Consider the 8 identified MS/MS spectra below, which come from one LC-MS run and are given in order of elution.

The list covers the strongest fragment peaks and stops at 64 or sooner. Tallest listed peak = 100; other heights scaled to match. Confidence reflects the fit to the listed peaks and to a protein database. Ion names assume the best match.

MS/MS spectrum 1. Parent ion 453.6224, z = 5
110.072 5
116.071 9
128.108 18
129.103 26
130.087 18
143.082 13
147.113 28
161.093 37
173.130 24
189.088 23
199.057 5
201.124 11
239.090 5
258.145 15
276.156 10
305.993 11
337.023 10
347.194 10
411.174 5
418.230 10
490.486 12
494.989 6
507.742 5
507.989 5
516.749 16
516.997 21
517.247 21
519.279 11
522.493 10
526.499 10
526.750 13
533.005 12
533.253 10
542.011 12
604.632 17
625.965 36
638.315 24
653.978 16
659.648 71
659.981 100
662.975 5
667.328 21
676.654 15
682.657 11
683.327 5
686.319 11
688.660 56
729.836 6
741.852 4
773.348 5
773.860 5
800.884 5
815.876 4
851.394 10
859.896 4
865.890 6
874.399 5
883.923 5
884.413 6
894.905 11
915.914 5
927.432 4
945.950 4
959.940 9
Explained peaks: 147.113 y1 | 276.156 y2 | 347.194 y3 | 418.230 y4 | 519.279 y5 | 686.319 y12^2 | 625.965 y17^3 | 659.648 y18^3 | 688.660 y19^3 | 201.124 b2 | 129.103 y1-18 | 130.087 y1-17 | 258.145 y2-18 | 173.130 a2 | 110.072 imm. H | 659.981 y18^3+i
Assignment: VTSTGRPGHASRFM(+15.99)EDTAAEK
How sure: firm, 99%

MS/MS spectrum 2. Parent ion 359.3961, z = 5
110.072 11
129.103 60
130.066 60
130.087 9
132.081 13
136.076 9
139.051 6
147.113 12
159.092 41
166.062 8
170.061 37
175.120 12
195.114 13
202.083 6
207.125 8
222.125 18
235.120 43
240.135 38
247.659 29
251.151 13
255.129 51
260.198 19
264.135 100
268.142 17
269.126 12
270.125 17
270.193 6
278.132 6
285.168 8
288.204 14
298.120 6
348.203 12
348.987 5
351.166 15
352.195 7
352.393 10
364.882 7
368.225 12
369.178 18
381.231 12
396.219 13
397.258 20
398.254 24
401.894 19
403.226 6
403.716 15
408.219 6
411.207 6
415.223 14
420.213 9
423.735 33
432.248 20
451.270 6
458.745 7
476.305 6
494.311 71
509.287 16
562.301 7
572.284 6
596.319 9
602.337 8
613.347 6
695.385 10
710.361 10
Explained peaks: 147.113 y1 | 260.198 y2 | 397.258 y3 | 494.311 y4 | 247.659 y4^2 | 695.385 y6 | 364.882 y9^3 | 351.166 b5^2 | 129.103 y1-18 | 130.087 y1-17 | 403.716 y7-17^2 | 602.337 y10-17^2 | 240.135 b2-18 | 369.178 b3-18 | 278.132 b4-18^2 | 420.213 b6-18^2 | 348.203 PHL internal | 398.254 QRL internal | 572.284 KEWQ internal | 110.072 imm. H | 159.092 imm. W
Assignment: EKEWQRLQSNPHLK
How sure: good, 90%

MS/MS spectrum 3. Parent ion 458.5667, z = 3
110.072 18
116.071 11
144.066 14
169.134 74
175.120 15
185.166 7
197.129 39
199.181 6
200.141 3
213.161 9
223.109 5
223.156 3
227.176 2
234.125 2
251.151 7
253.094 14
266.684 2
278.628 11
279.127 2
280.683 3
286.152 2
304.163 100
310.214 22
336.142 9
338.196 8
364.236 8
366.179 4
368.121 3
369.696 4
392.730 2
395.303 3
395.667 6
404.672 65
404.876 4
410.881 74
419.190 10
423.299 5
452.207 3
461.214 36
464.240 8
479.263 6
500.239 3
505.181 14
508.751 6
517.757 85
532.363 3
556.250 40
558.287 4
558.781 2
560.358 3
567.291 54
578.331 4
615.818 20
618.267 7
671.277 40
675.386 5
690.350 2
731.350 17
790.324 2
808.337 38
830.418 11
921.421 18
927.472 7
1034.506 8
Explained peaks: 175.120 y1 | 304.163 y2 | 419.190 y3 | 556.250 y4 | 278.628 y4^2 | 671.277 y5 | 336.142 y5^2 | 808.337 y6 | 404.672 y6^2 | 921.421 y7 | 461.214 y7^2 | 1034.506 y8 | 517.757 y8^2 | 567.291 y9^2 | 615.818 y10^2 | 410.881 y10^3 | 144.066 b1 | 286.152 y2-18 | 790.324 y6-18 | 395.667 y6-18^2 | 452.207 y7-18^2 | 508.751 y8-18^2 | 558.287 y9-18^2 | 558.781 y9-17^2 | 223.109 b2-18 | 116.071 a1 | 169.134 PV-28 internal | 185.166 VL-28 internal | 197.129 PV internal | 199.181 LL-28 internal | 213.161 VL internal | 223.156 LH-28 internal | 227.176 LL internal | 251.151 LH internal | 253.094 HD internal | 310.214 PVL internal | 364.236 LLH internal | 366.179 LHD internal | 368.121 DHD internal | 423.299 PVLL internal | 479.263 LLHD internal | 505.181 HDHD internal | 560.358 PVLLH internal | 675.386 PVLLHD internal | 110.072 imm. H
Assignment: (+42.01)-TPVLLHDHDER
How sure: firm, 99%

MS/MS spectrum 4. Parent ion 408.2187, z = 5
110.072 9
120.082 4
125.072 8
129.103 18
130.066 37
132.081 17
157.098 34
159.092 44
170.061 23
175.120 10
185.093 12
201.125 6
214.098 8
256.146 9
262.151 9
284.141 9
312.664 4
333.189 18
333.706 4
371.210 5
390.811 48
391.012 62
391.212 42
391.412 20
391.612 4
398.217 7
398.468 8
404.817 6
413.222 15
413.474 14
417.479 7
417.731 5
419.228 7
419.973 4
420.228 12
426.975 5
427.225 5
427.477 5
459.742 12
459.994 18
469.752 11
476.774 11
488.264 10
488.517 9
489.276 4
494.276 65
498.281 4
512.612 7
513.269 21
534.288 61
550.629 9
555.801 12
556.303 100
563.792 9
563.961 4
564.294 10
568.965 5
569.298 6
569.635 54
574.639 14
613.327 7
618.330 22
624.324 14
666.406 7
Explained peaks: 175.120 y1 | 262.151 y2 | 333.189 y3 | 624.324 y6 | 312.664 y6^2 | 419.228 y8^2 | 469.752 y9^2 | 513.269 y10^2 | 563.792 y11^2 | 613.327 y12^2 | 494.276 y14^3 | 556.303 y15^3 | 618.330 y16^3 | 390.811 y17^5 | 185.093 b2 | 568.965 b15^3 | 157.098 a2 | 404.817 prec-17^5 | 110.072 imm. H | 159.092 imm. W | 391.012 y17^5+i | 391.212 y17^5+2i | 391.412 y17^5+3i | 564.294 y11^2+i | 569.298 b15^3+i
Assignment: SPWWVRVTSTGRPGHASR
How sure: firm, 99%

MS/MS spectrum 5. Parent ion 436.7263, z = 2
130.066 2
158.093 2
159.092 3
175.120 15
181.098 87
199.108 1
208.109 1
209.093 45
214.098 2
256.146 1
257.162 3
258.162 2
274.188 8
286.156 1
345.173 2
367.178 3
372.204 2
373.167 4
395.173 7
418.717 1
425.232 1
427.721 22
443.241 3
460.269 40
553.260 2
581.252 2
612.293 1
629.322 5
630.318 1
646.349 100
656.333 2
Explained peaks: 175.120 y1 | 274.188 y2 | 460.269 y3 | 646.349 y4 | 372.204 y5^2 | 158.093 y1-17 | 257.162 y2-17 | 443.241 y3-17 | 629.322 y4-17 | 209.093 b2-18 | 395.173 b3-18 | 581.252 b4-18 | 199.108 a2 | 427.721 prec-18^2 | 258.162 WV-28 internal | 286.156 WV internal | 345.173 WW-28 internal | 373.167 WW internal | 159.092 imm. W
Assignment: (+42.01)-SPWWVR
How sure: firm, 99%

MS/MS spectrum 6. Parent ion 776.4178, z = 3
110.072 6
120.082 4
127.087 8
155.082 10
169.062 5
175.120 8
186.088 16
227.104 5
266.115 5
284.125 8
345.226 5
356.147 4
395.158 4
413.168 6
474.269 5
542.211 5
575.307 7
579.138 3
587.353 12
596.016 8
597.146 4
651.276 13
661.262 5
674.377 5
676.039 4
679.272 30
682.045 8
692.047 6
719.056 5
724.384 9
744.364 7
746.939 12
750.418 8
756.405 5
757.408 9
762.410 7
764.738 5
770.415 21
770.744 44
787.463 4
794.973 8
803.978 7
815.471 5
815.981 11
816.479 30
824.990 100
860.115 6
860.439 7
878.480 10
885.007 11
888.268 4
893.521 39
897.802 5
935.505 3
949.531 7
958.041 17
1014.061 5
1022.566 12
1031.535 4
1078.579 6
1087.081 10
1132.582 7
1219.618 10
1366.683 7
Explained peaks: 175.120 y1 | 824.990 y13^2 | 893.521 y14^2 | 958.041 y15^2 | 1022.566 y16^2 | 682.045 y16^3 | 1087.081 y17^2 | 757.408 y18^3 | 155.082 b2 | 284.125 b3 | 413.168 b4 | 542.211 b5 | 679.272 b6 | 815.981 y13-18^2 | 816.479 y13-17^2 | 885.007 y14-17^2 | 949.531 y15-17^2 | 1078.579 y17-17^2 | 266.115 b3-18 | 395.158 b4-18 | 661.262 b6-18 | 127.087 a2 | 651.276 a6 | 770.415 prec-18^3 | 770.744 prec-17^3 | 227.104 PE internal | 356.147 PEE internal | 110.072 imm. H | 120.082 imm. F
Assignment: GPEEEHPSVTLFRQYLRIR
How sure: good, 90%

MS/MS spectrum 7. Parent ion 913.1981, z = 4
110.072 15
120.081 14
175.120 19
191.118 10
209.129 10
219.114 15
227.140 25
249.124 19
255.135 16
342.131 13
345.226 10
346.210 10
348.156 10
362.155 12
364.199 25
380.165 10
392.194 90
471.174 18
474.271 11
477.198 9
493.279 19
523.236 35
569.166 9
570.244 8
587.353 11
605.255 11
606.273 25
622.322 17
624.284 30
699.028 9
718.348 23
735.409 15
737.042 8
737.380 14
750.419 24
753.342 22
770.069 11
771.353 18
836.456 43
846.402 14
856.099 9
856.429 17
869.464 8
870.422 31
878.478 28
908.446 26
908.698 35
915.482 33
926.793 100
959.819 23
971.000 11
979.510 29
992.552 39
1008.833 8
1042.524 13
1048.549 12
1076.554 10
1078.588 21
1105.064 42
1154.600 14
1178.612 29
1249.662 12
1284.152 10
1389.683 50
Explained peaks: 175.120 y1 | 869.464 y7 | 915.482 y15^2 | 979.510 y16^2 | 699.028 y17^3 | 1076.554 y18^2 | 1105.064 y19^2 | 737.042 y19^3 | 1154.600 y20^2 | 770.069 y20^3 | 856.099 y22^3 | 1389.683 y24^2 | 926.793 y24^3 | 959.819 y25^3 | 1008.833 y26^3 | 1042.524 y27^3 | 971.000 y16-17^2 | 908.698 prec-18^4 | 342.131 PDE internal | 362.155 MTF-18 internal | 380.165 MTF internal | 471.174 PDEE internal | 570.244 PDEEV internal | 110.072 imm. H | 120.081 imm. F | 737.380 y19^3+i | 856.429 y22^3+i
Assignment: (+42.01)-TIHMTFVPDEEVGGHQGMELFVQRPEFHALR
How sure: good, 90%

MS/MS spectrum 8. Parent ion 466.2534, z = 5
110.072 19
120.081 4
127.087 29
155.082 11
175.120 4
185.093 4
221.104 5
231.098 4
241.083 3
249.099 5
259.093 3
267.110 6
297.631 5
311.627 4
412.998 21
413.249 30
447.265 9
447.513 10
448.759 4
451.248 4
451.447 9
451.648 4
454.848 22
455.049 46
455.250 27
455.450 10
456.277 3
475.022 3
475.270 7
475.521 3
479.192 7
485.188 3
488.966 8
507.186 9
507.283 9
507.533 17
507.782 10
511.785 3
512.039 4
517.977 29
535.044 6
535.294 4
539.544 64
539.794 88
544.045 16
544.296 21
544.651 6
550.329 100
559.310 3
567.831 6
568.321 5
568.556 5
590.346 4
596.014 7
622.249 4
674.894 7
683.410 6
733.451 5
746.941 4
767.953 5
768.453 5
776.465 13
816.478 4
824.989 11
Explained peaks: 175.120 y1 | 683.410 y10^2 | 488.966 y11^3 | 776.465 y12^2 | 517.977 y12^3 | 824.989 y13^2 | 550.329 y13^3 | 596.014 y14^3 | 454.848 y18^5 | 155.082 b2 | 567.831 y8-17^2 | 674.894 y10-17^2 | 767.953 y12-17^2 | 816.478 y13-17^2 | 127.087 a2 | 485.188 PEEE internal | 622.249 PEEEH internal | 110.072 imm. H | 120.081 imm. F | 455.049 y18^5+i | 455.250 y18^5+2i | 455.450 y18^5+3i | 768.453 y12-17^2+i
Assignment: GPEEEHPSVTLFRQYLRIR
How sure: good, 90%

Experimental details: Organism(s): Homo sapiens. The digestion used trypsin. Fragmented by HCD.